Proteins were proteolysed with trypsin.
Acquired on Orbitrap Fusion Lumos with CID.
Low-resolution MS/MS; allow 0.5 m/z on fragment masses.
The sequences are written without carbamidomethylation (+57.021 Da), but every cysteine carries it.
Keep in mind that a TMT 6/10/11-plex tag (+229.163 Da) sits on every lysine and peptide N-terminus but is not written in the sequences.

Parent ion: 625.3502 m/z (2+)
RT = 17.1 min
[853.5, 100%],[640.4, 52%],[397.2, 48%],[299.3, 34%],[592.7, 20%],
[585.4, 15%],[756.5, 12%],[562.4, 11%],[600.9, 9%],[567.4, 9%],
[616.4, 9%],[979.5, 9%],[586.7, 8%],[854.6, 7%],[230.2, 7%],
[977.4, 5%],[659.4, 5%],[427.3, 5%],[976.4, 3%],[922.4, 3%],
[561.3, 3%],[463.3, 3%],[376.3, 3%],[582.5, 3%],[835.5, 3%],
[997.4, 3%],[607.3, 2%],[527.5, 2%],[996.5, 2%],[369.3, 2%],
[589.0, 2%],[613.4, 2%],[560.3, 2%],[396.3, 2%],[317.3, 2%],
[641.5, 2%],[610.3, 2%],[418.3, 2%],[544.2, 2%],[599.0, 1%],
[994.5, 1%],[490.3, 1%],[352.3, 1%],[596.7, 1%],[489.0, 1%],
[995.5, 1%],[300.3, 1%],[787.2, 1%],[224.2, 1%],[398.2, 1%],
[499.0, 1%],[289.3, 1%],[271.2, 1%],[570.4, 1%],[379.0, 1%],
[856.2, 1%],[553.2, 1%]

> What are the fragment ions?
853.5: y6
397.2: b1
756.5: y5
562.4: y3
616.4: p-H2O^2+
854.6: y6 isotope
659.4: y4
427.3: y6^2+
463.3: y2
376.3: y1
835.5: y6-H2O
369.3: a1
396.3: b2-H3PO4
398.2: b1 isotope

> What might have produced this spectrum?
S[+79.9663]PPPVSK
Confidence: confident